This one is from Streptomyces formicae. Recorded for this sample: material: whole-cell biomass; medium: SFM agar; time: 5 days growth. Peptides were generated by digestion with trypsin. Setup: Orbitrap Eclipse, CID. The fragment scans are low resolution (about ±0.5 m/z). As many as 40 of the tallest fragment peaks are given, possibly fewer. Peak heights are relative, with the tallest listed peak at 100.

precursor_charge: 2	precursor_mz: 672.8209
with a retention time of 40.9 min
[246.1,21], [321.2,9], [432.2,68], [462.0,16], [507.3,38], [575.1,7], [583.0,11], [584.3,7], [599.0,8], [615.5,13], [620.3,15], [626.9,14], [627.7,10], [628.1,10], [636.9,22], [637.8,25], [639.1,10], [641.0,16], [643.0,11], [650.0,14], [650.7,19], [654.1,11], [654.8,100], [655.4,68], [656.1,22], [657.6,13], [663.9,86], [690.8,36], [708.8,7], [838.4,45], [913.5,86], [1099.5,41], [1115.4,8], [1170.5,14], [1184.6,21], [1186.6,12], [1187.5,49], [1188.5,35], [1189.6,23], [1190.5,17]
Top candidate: [TMTpro]-SDFSGDGEAR - 0.99
Formula: C49[13C]7H86N14[15N]2O22
Bonds covered: 4 of 9
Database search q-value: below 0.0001
Source protein: Putative oxidoreductase (KY5_4350, A0A291QCR2)
Protein positions: 73-82
Species: Streptomyces formicae
Order taken from the database: S1-D2, F3-D6, G7-E8
Explained peaks: y(2) = 246.1; y(4) = 432.2; y(8) = 838.4; b(2) = 507.3; b(6) = 913.5; b(8) = 1099.5; b(9) = 1170.5; parent-H2O 2+ = 663.9